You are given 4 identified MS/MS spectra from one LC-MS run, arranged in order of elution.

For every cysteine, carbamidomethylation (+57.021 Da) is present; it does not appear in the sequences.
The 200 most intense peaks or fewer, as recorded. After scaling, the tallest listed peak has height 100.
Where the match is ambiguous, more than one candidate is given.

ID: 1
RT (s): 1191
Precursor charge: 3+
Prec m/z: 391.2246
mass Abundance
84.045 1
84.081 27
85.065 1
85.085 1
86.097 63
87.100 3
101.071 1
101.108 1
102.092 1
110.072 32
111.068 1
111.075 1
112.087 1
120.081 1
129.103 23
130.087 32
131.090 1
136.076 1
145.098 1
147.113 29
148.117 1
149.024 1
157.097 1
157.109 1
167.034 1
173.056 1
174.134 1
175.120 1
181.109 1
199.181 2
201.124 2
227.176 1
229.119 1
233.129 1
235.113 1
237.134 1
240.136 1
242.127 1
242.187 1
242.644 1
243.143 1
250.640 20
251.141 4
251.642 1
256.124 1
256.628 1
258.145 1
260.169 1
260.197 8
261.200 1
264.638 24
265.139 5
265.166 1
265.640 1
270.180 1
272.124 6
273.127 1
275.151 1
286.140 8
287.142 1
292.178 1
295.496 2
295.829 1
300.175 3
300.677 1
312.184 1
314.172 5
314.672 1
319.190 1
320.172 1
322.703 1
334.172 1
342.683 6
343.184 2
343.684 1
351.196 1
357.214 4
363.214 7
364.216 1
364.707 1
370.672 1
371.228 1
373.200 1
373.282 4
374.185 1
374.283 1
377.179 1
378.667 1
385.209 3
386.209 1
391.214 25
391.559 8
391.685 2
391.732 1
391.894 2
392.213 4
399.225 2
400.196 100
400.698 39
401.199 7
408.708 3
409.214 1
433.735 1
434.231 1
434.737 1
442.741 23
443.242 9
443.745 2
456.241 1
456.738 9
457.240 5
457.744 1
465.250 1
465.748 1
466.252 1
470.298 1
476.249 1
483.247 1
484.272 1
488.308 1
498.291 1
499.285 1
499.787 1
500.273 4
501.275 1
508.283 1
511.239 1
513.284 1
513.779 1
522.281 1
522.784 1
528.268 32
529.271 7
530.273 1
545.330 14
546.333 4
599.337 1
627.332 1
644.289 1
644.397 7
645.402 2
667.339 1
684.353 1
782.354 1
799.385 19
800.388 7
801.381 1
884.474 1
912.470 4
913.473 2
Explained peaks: b7++ = 400.196 | imm L/I = 86.097 | b7++ M+1 = 400.698 | y1-NH3 = 130.087 | imm H = 110.072 | b4 = 528.268 | y1 = 147.113 | imm K-NH3 = 84.081 | b4++ = 264.638 | y1-H2O = 129.103 | b7 = 799.385 | y5 = 545.330 | b8++ = 456.738 | GDI internal = 286.140 | y2 = 260.197 | b4 M+1 = 529.271 | b7 M+1 = 800.388 | a3 = 363.214 | b7++ M+2 = 401.199 | y6 = 644.397 | b6++ = 342.683 | VGD internal = 272.124 | b4++ M+1 = 265.139 | b5++ = 314.172 | b8++ M+1 = 457.240 | a4 = 500.273 | b8 = 912.470 | y5 M+1 = 546.333 | y3 = 373.282 | imm L/I M+1 = 87.100 | VGDI internal = 385.209 | II-CO internal = 199.181 | b8 M+1 = 913.473 | b6++ M+1 = 343.184 | y6 M+1 = 645.402 | DI-CO internal = 201.124 | GDII internal = 399.225 | y1-NH3 M+1 = 131.090 | b2 = 320.172 | y1 M+1 = 148.117 | a3 M+1 = 364.216 | b5++ M+1 = 314.672 | imm H M+1 = 111.075 | b7 M+2 = 801.381 | GDI internal M+1 = 287.142 | imm Y = 136.076 | y2-H2O = 242.187 | b4-NH3 = 511.239 | b5 = 627.332 | y4 = 488.308 | imm K-NH3 M+1 = 85.085 | b4 M+2 = 530.273 | VG internal = 157.097 | imm R-NH3 = 112.087 | y2 M+1 = 261.200 | a4 M+1 = 501.275 | a5 = 599.337 | imm K = 101.108 | DI internal = 229.119 | II internal = 227.176 | b6 = 684.353 | VGD internal M+1 = 273.127 | y4-H2O = 470.298 | b9++ = 513.284 | HV internal = 237.134 | VGDI internal M+1 = 386.209 | y6++ = 322.703 | y3 M+1 = 374.283 | b4++ M+2 = 265.640 | a2 = 292.178 | GD internal = 173.056 | b6++ M+2 = 343.684 | b3-H2O = 373.200 | y9++ = 508.283 | b6-NH3++ = 334.172 | b8++ M+2 = 457.744 | b7-NH3 = 782.354 | b4-NH3++ = 256.124 | a8 = 884.474 | b3-NH3 = 374.185 | b9++ M+1 = 513.779
Shortlist:
  RYAHVGDIIK (99%)
Matched intensity: 82%
Residues the ladder does not order: A3-H4

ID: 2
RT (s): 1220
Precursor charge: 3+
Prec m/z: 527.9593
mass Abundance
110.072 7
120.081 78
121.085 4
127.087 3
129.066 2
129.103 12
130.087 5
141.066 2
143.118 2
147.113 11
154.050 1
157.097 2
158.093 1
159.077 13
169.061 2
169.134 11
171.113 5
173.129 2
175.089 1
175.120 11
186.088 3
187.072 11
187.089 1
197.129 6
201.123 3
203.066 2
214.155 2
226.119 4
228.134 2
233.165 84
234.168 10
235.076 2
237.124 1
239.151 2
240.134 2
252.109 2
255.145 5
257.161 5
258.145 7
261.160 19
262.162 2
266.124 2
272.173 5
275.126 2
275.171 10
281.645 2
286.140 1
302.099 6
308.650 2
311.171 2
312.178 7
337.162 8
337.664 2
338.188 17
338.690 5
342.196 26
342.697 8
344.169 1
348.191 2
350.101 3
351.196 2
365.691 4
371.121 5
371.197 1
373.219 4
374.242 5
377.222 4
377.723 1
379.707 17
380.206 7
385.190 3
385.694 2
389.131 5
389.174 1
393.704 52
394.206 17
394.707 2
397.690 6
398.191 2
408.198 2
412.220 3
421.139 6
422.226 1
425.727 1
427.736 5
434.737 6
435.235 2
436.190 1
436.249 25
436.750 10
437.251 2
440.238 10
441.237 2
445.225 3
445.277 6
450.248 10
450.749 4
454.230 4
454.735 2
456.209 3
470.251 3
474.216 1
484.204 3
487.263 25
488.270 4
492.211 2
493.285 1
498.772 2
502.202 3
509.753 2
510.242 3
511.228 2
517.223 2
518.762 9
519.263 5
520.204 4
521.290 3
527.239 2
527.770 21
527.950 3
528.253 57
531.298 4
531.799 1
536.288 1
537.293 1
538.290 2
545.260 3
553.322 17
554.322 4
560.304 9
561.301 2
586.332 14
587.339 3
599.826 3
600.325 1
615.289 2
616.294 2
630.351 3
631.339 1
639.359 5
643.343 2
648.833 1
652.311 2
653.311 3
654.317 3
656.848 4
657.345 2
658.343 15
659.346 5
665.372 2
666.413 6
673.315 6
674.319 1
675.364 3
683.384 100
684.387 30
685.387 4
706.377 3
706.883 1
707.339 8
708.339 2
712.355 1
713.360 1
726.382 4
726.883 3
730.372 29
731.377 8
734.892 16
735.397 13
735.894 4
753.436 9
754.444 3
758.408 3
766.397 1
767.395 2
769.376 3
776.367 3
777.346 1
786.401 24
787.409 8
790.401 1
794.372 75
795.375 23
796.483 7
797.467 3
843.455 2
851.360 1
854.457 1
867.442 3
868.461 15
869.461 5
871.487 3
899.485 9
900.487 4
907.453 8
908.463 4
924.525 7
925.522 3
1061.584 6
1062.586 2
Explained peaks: y6 = 683.384 | b7++ = 393.704 | y6 M+1 = 684.387 | y6++ = 342.196 | y4 = 487.263 | b7 = 786.401 | b7++ M+1 = 394.206 | y13++ = 734.892 | b6 = 658.343 | y5 = 586.332 | y13++ M+1 = 735.397 | y1 = 175.120 | b8++ = 450.248 | b8 = 899.485 | y6++ M+1 = 342.697 | b7 M+1 = 787.409 | imm H = 110.072 | y8 = 924.525 | y9 = 1061.584 | b2 = 171.113 | y2 = 272.173 | y2-NH3 = 255.145 | b6 M+1 = 659.346 | y4 M+1 = 488.270 | y9++ = 531.298 | y11++ = 656.848 | y13-NH3++ = 726.382 | y6 M+2 = 685.387 | b8 M+1 = 900.487 | y3 = 373.219 | b8++ M+1 = 450.749 | y13++ M+2 = 735.894 | y5 M+1 = 587.339 | y10++ = 599.826 | a7 = 758.408 | b7-NH3 = 769.376 | b7-NH3++ = 385.190 | y13-NH3++ M+1 = 726.883 | a6 = 630.351 | y8 M+1 = 925.522 | PVNT internal = 412.220 | y12++ = 706.377 | a8 = 871.487 | y9 M+1 = 1062.586 | PVN internal = 311.171 | b7++ M+2 = 394.707 | GVNH internal = 408.198 | y11++ M+1 = 657.345 | y6-H2O = 665.372 | b9++ = 498.772 | NHHQ internal = 517.223 | a2 = 143.118 | b7-NH3++ M+1 = 385.694 | y9++ M+1 = 531.799 | y12++ M+1 = 706.883 | y10++ M+1 = 600.325 | y1-NH3 = 158.093 | NHH internal = 389.174
Shortlist:
  LGVNHHQIPVNTPR (99%)
Matched intensity: 35%
Residues the ladder does not order: none
Likely interfering peptide: FLSM(+15.99)DAVQK [z=2] - y1 = 147.113 | b2 = 261.160 | y2 = 275.171 | b3 = 348.191 | y3 = 374.242 | y4 = 445.277 | y5 = 560.304 | y6 = 707.339 | y7 = 794.372 | y8 = 907.453

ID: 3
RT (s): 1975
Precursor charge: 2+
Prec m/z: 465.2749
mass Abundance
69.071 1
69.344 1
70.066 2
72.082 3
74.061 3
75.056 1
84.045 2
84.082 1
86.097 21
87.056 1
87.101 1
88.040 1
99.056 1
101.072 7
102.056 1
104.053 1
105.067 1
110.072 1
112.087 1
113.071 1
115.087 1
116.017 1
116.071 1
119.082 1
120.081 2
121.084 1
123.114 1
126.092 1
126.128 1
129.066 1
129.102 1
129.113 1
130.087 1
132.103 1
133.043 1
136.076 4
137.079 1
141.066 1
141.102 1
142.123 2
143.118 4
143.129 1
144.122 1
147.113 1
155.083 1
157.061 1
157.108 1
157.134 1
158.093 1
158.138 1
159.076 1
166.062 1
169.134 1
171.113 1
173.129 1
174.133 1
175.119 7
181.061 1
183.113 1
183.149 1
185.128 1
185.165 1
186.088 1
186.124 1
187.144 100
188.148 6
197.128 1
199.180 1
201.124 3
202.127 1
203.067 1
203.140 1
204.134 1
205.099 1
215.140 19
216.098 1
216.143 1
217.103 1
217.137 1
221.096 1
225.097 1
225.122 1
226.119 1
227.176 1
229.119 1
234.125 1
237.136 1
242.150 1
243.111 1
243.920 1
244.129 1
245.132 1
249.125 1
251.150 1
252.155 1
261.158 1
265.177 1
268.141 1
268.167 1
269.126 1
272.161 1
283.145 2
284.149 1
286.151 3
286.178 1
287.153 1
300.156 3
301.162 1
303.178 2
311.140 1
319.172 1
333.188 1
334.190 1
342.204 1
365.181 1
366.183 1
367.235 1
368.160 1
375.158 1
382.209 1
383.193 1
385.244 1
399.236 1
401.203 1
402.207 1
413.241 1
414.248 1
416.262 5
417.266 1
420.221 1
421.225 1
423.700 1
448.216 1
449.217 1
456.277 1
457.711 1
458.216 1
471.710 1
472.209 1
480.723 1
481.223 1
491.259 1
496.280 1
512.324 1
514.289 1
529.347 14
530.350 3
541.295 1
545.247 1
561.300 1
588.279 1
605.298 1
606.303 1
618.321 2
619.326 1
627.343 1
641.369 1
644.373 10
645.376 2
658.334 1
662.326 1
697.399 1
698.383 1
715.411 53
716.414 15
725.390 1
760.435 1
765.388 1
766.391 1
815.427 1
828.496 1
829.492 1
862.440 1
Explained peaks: a2 = 187.144 | y6 = 715.411 | imm L/I = 86.097 | b2 = 215.140 | y6 M+1 = 716.414 | y4 = 529.347 | y5 = 644.373 | imm Q = 101.072 | y1 = 175.119 | a2 M+1 = 188.148 | y3 = 416.262 | DI-CO internal = 201.124 | a1 = 74.061 | y2-NH3 = 286.151 | y4 M+1 = 530.350 | IAD internal = 300.156 | y5 M+1 = 645.376 | imm Q-NH3 = 84.045 | y2 = 303.178 | b2 M+1 = 216.143 | IA-CO internal = 157.134 | imm L/I M+1 = 87.101 | y3-NH3 = 399.236 | b4 = 401.203 | IA internal = 185.128 | b2-H2O = 197.128 | b3 = 286.178 | IQ internal = 242.150 | y7 = 828.496 | IADI internal = 413.241 | y6-NH3 = 698.383 | II-CO internal = 199.180 | b4-H2O = 383.193 | y1-NH3 = 158.093 | y3 M+1 = 417.266 | DI-CO internal M+1 = 202.127 | DI internal = 229.119 | imm R-NH3 = 112.087 | y7 M+1 = 829.492 | y6-H2O = 697.399 | imm D = 88.040 | y4-NH3 = 512.324 | b4 M+1 = 402.207 | IAD internal M+1 = 301.162 | imm R = 129.113 | II internal = 227.176 | b5 = 514.289 | y5-NH3 = 627.343 | DII internal = 342.204 | y2-NH3 M+1 = 287.153 | y4++ = 265.177 | b3-H2O = 268.167 | b5-H2O = 496.280 | IADI internal M+1 = 414.248 | y1-H2O = 157.108 | IA-CO internal M+1 = 158.138
Shortlist:
  TIADIIQR (99%)
Matched intensity: 85%
Residues the ladder does not order: none

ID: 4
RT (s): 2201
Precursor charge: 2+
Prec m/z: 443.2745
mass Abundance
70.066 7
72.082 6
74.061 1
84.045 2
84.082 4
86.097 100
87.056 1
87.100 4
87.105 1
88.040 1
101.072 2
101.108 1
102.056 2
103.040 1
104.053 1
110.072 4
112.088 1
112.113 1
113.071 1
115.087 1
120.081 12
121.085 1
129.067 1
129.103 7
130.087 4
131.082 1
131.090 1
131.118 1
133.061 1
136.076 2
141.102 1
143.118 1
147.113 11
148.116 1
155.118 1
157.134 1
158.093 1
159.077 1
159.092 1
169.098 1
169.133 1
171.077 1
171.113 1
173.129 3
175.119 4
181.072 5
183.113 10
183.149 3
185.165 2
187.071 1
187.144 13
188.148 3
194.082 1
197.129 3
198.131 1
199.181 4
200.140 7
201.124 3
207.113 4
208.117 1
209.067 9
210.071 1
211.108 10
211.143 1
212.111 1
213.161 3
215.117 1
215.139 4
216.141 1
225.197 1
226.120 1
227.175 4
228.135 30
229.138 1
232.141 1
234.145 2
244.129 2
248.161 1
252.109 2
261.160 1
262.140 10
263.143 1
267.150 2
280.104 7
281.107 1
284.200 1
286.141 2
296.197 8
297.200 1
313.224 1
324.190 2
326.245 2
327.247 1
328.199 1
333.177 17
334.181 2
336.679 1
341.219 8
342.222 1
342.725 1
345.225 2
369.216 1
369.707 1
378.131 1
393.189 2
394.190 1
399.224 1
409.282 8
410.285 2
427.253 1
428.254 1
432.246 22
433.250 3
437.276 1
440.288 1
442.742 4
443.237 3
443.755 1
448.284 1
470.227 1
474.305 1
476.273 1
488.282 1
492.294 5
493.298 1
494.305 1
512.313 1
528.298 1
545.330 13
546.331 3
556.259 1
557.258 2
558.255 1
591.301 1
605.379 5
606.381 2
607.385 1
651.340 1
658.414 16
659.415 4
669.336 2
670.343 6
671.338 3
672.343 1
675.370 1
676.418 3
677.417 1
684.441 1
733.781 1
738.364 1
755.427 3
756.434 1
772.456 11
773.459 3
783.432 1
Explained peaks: imm L/I = 86.097 | b2 = 228.135 | y4 = 432.246 | y3 = 333.177 | y6 = 658.414 | y5 = 545.330 | y1 = 147.113 | y7 = 772.456 | b2-NH3 = 211.108 | y2 = 262.140 | b3 = 341.219 | a2 = 200.140 | y1-H2O = 129.103 | imm V = 72.082 | imm L/I M+1 = 87.100 | imm K-NH3 = 84.082 | y1-NH3 = 130.087 | y6 M+1 = 659.415 | LL-CO internal = 199.181 | LL internal = 227.175 | y4 M+1 = 433.250 | LV internal = 213.161 | y7-NH3 = 755.427 | y7 M+1 = 773.459 | y5 M+1 = 546.331 | LV-CO internal = 185.165 | b3-NH3 = 324.190 | LLV internal = 326.245 | y3 M+1 = 334.181 | y2-H2O = 244.129 | VAD internal = 286.141 | VA-CO internal = 143.118 | b2 M+1 = 229.138 | LVAD internal = 399.224 | VA internal = 171.113 | imm N = 87.056 | NLLV internal = 440.288 | a3 = 313.224 | AD-CO internal = 159.077 | imm D = 88.040 | y2 M+1 = 263.143 | AD internal = 187.071 | LVA internal = 284.200 | y1 M+1 = 148.116 | y7-NH3 M+1 = 756.434 | b4-NH3 = 437.276 | b3 M+1 = 342.222 | y1-NH3 M+1 = 131.090 | LLV internal M+1 = 327.247 | b2-NH3 M+1 = 212.111 | imm K = 101.108
Shortlist:
  LNLLVADK (99%)
Matched intensity: 62%
Residues the ladder does not order: none

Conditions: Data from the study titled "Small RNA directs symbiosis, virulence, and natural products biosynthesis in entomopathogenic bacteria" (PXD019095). Material from Photorhabdus laumondii was analysed. The study examines how the Hfq-dependent small RNA ArcZ controls specialized metabolite production in entomopathogenic bacteria by base-pairing with the mRNA of the repressor HexA. Label-free proteomics of bacterial cell pellets was used alongside transcriptomics to describe the regulon. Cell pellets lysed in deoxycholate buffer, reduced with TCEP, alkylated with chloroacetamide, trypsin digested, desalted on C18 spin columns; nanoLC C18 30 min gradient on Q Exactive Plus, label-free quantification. Protease: trypsin.